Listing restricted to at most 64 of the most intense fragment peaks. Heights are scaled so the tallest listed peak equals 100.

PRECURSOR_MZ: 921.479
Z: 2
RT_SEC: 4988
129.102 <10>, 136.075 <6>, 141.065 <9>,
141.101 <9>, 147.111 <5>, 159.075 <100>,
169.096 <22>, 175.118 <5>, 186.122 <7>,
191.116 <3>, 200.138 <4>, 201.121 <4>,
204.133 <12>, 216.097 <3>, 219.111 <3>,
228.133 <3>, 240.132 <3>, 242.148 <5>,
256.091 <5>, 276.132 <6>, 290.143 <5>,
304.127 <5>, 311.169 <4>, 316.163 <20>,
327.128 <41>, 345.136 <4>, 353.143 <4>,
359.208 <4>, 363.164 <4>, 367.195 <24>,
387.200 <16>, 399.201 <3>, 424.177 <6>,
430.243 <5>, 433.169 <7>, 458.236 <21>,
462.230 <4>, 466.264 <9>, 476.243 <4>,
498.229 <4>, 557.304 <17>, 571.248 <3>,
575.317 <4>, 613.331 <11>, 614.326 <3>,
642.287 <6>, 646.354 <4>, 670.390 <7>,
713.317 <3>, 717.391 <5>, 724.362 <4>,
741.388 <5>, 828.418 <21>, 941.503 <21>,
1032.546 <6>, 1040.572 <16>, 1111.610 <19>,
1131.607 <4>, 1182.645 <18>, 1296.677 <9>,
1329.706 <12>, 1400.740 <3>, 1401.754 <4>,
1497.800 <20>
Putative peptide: ASE(cam)PAFAAVLSQFVYGK (medium, 70%)
Observed mass: 1840.943 Da
Ion assignments: 129.102 is y1-H2O | 136.075 is immonium Y | 141.065 is b2-H2O | 141.101 is internal PA-CO | 147.111 is y1 | 159.075 is b2 | 169.096 is internal PA | 186.122 is y2-H2O | 191.116 is internal AF-CO | 201.121 is internal LS | 204.133 is y2 | 216.097 is internal SQ | 219.111 is internal AF | 242.148 is internal AAV | 276.132 is internal QF | 316.163 is internal PAF | 327.128 is b3-H2O | 345.136 is b3 | 363.164 is internal SQF | 367.195 is y3 | 387.200 is internal PAFA | 424.177 is b4-H2O | 458.236 is internal PAFAA | 462.230 is internal SQFV | 466.264 is y4 | 476.243 is internal LSQF | 557.304 is internal PAFAAV | 613.331 is y5 | 642.287 is b6-H2O | 713.317 is b7-H2O | 724.362 is y6-NH3 | 741.388 is y6 | 828.418 is y7 | 941.503 is y8 | 1040.572 is y9 | 1111.610 is y10 | 1182.645 is y11 | 1329.706 is y12 | 1400.740 is y13 | 1401.754 is y13 iso1 | 1497.800 is y14

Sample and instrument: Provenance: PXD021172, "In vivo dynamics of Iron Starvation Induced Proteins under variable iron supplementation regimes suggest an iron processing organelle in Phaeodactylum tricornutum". Sample origin: Phaeodactylum tricornutum. Sample conditions: material: cells. Cleaved with trypsin. MS/MS acquired on Q Exactive Plus.